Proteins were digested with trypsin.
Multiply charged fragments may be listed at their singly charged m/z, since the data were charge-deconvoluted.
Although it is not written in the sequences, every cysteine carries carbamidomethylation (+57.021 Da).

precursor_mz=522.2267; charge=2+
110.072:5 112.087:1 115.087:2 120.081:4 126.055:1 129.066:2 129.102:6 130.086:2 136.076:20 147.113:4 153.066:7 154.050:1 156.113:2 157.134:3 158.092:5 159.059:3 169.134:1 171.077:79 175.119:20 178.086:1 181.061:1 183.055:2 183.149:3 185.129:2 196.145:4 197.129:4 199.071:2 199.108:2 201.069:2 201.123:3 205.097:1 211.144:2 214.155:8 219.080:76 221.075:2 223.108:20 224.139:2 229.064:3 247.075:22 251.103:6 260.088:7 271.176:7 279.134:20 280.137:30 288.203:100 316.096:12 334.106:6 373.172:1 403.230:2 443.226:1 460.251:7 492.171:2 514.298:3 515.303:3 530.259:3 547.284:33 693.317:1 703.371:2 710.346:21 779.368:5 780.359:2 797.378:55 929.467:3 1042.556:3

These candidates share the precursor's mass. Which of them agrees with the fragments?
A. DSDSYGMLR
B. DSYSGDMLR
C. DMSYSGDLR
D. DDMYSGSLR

Option C. For the b and y ions, the match counts are 2 for A, 2 for B, 9 for C and 2 for D.

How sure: very strong
Assigned peaks:
  288.20 y2
  219.08 a2
  797.38 y7
  547.28 y5
  247.08 b2
  710.35 y6
  136.08 Y immonium
  175.12 y1
  223.11 int SY-CO
  316.10 b3-H2O
  271.18 y2-NH3
  260.09 int SGD
  460.25 y4
  251.10 int SY
  334.11 b3
  158.09 y1-NH3
  779.37 y7-H2O
  229.06 b2-H2O
  530.26 y5-NH3
  780.36 y7-NH3
  403.23 y3
  373.17 int SGDL
  112.09 R-NH3 immonium
  693.32 y6-NH3
  443.23 y4-NH3